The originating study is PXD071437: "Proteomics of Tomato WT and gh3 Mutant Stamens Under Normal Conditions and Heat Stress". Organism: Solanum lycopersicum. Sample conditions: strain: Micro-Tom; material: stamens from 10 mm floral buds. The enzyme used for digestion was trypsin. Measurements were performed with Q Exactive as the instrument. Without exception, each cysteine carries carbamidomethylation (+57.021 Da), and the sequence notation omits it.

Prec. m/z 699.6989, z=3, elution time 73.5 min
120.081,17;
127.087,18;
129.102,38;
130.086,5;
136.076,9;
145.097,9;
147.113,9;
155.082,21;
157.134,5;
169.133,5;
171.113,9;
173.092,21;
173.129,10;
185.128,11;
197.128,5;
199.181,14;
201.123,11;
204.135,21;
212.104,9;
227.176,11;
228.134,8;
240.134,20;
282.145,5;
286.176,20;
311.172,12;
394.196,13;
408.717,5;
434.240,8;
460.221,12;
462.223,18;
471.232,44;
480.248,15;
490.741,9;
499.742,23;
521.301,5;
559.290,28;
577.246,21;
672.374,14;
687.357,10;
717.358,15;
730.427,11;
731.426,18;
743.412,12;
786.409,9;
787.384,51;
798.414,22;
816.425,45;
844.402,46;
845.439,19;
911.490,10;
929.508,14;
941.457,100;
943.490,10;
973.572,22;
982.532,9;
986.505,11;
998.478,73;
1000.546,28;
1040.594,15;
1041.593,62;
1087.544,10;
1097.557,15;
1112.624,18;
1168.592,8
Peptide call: EKPSFGAVIAVGPGPLDEEGK
Assignment confidence: 99%
Alternative assignments: none in contention
Monoisotopic mass: 2096.0790 Da
Precursor error: -2.0 ppm
Cleavages seen: 12 of 20
Taxon: Solanum lycopersicum
Neutral mass: 2096.075 Da
Residues whose order the peaks leave open: E1-A7, P15-L16
Ion assignments: 941.457 y9; 998.478 y10; 787.384 y7; 844.402 y8; 816.425 b8; 471.232 y9++; 129.102 y1-H2O; 1000.546 b10; 559.290 internal PSFGAV; 499.742 y10++; 798.414 b8-H2O; 577.246 y5; 204.135 y2; 155.082 internal GP; 240.134 b2-H2O; 462.223 y4; 127.087 internal GP-CO; 120.081 immonium F; 717.358 b7; 480.248 internal PGPLD; 1097.557 y11; 929.508 b9; 394.196 y7++; 460.221 internal PSFGA; 311.172 internal VGPG; 185.128 internal IA; 911.490 b9-H2O; 171.113 internal AV; 212.104 internal GPG; 982.532 b10-H2O; 147.113 y1; 490.741 y10-H2O++; 1168.592 y12; 228.134 internal GAV; 408.717 b8++; 157.134 internal IA-CO; 130.086 y1-NH3